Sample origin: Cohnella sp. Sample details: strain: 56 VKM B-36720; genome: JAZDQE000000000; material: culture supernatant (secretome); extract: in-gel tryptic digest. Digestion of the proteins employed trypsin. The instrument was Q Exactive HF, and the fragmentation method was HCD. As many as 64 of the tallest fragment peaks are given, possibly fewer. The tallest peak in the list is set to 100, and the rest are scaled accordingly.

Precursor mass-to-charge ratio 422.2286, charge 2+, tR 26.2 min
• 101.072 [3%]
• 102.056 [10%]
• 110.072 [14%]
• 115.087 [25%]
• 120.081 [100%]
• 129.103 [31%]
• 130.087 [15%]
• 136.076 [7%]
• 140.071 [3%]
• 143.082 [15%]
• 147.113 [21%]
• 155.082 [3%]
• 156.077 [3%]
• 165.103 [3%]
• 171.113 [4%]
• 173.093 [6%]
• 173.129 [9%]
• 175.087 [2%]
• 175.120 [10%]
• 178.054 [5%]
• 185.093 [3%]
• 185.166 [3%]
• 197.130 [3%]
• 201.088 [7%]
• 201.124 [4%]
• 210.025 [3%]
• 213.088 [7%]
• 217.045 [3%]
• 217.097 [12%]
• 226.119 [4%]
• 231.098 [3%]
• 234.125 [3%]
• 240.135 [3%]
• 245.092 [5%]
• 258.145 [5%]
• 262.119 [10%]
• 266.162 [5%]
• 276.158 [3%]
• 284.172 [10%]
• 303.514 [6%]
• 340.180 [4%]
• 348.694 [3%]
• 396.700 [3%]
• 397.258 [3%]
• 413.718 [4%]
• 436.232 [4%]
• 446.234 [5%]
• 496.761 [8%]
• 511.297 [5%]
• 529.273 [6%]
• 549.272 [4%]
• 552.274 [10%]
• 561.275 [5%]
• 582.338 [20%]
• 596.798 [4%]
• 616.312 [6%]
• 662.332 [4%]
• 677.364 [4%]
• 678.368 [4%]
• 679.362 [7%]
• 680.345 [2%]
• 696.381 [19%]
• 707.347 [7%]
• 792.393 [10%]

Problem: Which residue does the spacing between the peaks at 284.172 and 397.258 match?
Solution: It works out to 113.086, which fits leucine or isoleucine (L/I) (residue mass 113.084).

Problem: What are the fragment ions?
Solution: 120.081 Imm-F, 129.103 y1-H2O+, 147.113 y1+, 582.338 y5+, 696.381 y6+, 130.087 y1-NH3+, 110.072 Imm-H, 284.172 y2+, 262.119 b2+, 511.297 y4+, 266.162 y2-H2O+, 245.092 b2-NH3+, 413.718 precursor-NH3++, 340.180 y6-NH3++, 436.232 internal-ANLH, 234.125 a2+, 348.694 y6++, 397.258 y3+

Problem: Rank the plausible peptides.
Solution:
- FNANLHK (prob. 99%)